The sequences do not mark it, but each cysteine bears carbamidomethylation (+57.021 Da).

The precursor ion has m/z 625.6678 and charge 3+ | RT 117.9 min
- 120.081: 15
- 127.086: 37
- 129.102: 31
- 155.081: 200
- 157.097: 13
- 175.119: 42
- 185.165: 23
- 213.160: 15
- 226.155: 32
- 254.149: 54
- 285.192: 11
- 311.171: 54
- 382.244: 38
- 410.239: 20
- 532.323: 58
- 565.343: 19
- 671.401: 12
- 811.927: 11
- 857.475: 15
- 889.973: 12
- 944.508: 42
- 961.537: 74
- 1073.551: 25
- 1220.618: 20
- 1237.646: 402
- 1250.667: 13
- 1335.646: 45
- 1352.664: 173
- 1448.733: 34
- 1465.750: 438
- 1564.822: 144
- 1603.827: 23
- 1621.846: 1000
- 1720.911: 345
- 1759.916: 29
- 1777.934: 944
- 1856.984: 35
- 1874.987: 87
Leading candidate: PGVGVIDFESWRPIFR
Match confidence: 99%
Alternatives: nothing close
Modified residues: none
Monoisotopic mass: 1873.9839 Da
Precursor error: -1.2 ppm
Share of listed intensity explained: 98%
Cleavages seen: 10 of 15
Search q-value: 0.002
Neutral mass: 1873.982 Da
Annotated peaks: y(1) at 175.119, y(4) at 532.323, y(7) at 961.537, y(9) at 1237.646, y(10) at 1352.664, y(11) at 1465.750, y(12) at 1564.822, y(13) at 1621.846, y(14) at 1720.911, y(15) at 1777.934, b(2) at 155.081, b(3) at 254.149, b(4) at 311.171, b(5) at 410.239, y(5)-NH3 at 671.401, y(6)-NH3 at 857.475, y(7)-NH3 at 944.508, y(8)-NH3 at 1073.551, y(9)-NH3 at 1220.618, y(10)-NH3 at 1335.646, y(11)-NH3 at 1448.733, y(13)-H2O at 1603.827, y(15)-H2O at 1759.916, a(2) at 127.086, a(3) at 226.155, a(5) at 382.244, parent at 1874.987, internal GV-CO at 129.102, internal GV at 157.097, internal VI-CO at 185.165, internal VI at 213.160, immonium F at 120.081

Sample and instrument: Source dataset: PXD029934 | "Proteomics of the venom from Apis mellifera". The material is from Apis mellifera. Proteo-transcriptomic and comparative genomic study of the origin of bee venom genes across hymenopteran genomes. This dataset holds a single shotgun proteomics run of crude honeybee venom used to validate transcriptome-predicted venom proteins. The sample: material: crude venom. Digest: trypsin. The mass spectrometer was Q Exactive HF-X.